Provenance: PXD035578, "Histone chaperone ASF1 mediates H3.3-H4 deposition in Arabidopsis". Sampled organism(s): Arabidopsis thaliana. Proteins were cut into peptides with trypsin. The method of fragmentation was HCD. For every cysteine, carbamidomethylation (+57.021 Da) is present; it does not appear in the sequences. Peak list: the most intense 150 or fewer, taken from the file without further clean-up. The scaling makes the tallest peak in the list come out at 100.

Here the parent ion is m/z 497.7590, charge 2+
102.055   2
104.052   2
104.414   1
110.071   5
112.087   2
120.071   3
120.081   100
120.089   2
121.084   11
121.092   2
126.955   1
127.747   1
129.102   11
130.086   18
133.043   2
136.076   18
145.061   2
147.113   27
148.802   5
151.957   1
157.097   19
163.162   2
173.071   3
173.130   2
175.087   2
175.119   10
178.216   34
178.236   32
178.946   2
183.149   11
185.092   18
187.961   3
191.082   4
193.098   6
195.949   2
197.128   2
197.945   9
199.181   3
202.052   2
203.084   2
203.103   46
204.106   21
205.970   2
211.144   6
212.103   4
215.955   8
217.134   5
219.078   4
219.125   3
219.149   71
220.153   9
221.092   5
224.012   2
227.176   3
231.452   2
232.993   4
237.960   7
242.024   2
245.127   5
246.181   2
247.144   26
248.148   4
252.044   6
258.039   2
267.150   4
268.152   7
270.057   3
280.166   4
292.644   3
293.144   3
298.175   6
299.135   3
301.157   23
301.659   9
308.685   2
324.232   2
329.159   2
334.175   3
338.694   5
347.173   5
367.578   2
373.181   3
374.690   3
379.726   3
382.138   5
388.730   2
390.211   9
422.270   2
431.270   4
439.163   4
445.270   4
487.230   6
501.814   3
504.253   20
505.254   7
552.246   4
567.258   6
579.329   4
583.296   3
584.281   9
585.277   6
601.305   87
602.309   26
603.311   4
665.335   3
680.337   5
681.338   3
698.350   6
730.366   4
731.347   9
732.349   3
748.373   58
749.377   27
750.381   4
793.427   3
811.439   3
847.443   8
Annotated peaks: 175.119 y1; 390.211 y3; 504.253 y4; 601.305 y5; 301.157 y5^2+; 748.373 y6; 374.690 y6^2+; 847.443 y7; 247.144 b2; 373.181 y3-NH3; 487.230 y4-NH3; 583.296 y5-H2O; 584.281 y5-NH3; 292.644 y5-NH3^2+; 730.366 y6-H2O; 731.347 y6-NH3; 219.149 a2; 212.103 int PN; 217.134 int FP-CO; 245.127 int FP; 299.135 int PNS; 112.087 imm. R-NH3; 120.081 imm. F; 121.084 imm. F isotope; 220.153 a2 isotope; 248.148 b2 isotope; 301.659 y5^2+ isotope; 505.254 y4 isotope; 602.309 y5 isotope; 603.311 y5 2nd isotope; 732.349 y6-NH3 isotope; 749.377 y6 isotope; 750.381 y6 2nd isotope
Candidate: FVFPNSQR
Certainty: firm, 99%
Alternative assignments: none in contention
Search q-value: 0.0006
Order not shown by the fragments: S6-Q7